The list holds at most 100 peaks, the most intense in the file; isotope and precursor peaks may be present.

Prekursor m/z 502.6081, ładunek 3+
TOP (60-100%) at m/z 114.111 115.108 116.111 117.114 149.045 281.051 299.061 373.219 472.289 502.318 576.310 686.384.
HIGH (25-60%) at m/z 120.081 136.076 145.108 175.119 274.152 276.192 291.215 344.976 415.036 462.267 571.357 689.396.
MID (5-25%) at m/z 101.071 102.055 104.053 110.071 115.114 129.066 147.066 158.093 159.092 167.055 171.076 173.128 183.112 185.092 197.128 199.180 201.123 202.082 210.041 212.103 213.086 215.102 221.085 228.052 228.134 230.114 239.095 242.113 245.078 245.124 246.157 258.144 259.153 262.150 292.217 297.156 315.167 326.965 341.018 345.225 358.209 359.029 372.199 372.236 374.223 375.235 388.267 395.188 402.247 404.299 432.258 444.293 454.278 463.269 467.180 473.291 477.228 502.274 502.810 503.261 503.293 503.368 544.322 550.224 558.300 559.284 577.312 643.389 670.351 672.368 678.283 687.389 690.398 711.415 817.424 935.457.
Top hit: [+144.1021]-EVVVN[+0.9840]MLNSLSR
Chance of being right: 99%
PTMs: an iTRAQ 4-plex tag on the N-terminus and deamidation on N5
Monoisotopic mass: 1504.8041 Da
Mass error: -1.1 ppm
Explained intensity: 54%
Bonds covered: 11 of 11
From protein: Sperm microtubule inner protein 6 (SPMIP6, Q2MH31)
Residues: 158-169
Species: Mus musculus
Order not shown by the fragments: none
Peak labels: immonium E = 102.055; immonium M = 104.053; reporter ion = 114.111; reporter ion = 115.108; reporter ion = 115.114; reporter ion = 116.111; reporter ion = 117.114; cleaved tag = 145.108; y(1)-NH3 = 158.093; int. SL-CO = 173.128; y(1) = 175.119; int. SL-H2O = 183.112; int. SL = 201.123; int. NS = 202.082; int. VN[+0.9840] = 215.102; int. LN = 228.134; y(2)-NH3 = 245.124; a(1) = 246.157; y(2) = 262.150; b(1) = 274.152; int. LNS-H2O = 297.156; int. LNS = 315.167; a(2) = 345.225; y(3)-NH3 = 358.209; b(2) = 373.219; b(2) isotope = 374.223; y(3) = 375.235; a(3) = 444.293; b(3)-H2O = 454.278; y(4) = 462.267; y(4) isotope = 463.269; b(3) = 472.289; b(3) isotope = 473.291; y(5)-H2O = 558.300; y(5)-NH3 = 559.284; b(4) = 571.357; y(5) = 576.310; y(5) isotope = 577.312; y(6)-NH3 = 672.368; b(5) = 686.384; b(5) isotope = 687.389; y(6) = 689.396; y(6) isotope = 690.398; b(6) = 817.424; y(8) = 935.457

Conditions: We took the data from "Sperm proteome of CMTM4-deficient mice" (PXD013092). In terms of species, the sample is from Mus musculus. The peptides come from proteins digested with trypsin. Data acquired on Q Exactive.